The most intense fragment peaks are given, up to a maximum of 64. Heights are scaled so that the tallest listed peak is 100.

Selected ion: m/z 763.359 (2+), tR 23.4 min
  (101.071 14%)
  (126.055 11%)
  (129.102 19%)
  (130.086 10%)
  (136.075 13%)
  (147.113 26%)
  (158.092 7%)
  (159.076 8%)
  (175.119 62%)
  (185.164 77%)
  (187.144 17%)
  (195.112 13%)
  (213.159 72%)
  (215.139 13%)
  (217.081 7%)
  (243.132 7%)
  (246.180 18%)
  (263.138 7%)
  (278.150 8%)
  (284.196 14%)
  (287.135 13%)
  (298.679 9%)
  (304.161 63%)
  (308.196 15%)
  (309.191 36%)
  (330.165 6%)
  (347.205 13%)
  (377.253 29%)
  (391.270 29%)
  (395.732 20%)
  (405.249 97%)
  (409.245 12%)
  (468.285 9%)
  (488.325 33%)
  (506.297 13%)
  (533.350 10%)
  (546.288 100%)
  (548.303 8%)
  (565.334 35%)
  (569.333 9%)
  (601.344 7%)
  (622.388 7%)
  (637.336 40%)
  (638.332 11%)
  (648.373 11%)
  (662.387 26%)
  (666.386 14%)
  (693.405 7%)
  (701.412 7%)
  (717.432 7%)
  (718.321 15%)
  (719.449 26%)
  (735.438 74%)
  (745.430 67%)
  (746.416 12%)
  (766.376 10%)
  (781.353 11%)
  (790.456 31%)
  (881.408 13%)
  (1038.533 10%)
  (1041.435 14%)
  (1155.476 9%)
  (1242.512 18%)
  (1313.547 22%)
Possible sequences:
1. VLASNC[Carbamidomethyl]DEPMYVK [confident]
Mods: carbamidomethylation on C6 | Calculated mass: 1524.6953 Da | Bond coverage: 10 of 12 | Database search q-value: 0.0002 | Protein match: Small ribosomal subunit protein eS12 (RPS12, P25398) | Location: 51-63 | Taxon: Homo sapiens | Neutral mass: 1524.703 Da | Cleavage: one end was not made by the enzyme | Order not fixed by the main ion series: V1-L2, P9-M10
Fragment matches: 147.113 y(1) +K | 246.180 y(2) +V | 409.245 y(3) +Y | 637.336 y(5) +PM | 766.376 y(6) +E | 881.408 y(7) +D | 1041.435 y(8) +C[Carbamidomethyl] | 1155.476 y(9) +N | 1242.512 y(10) +S | 1313.547 y(11) +A | 213.159 b(2) +VL | 284.196 b(3) +A | 129.102 y(1)-H2O | 130.086 y(1)-NH3 | 185.164 a(2) | 136.075 immonium Y

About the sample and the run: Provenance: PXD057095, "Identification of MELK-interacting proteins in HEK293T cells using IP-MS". Taxon: Homo sapiens. Conditions of this sample: strain: HEK293T; material: cell lysate; extract: anti-FLAG immunoprecipitate, 3×FLAG peptide eluate; time: 48 h after transfection. The digestion used trypsin. Fragmentation: HCD; instrument: Q Exactive HF.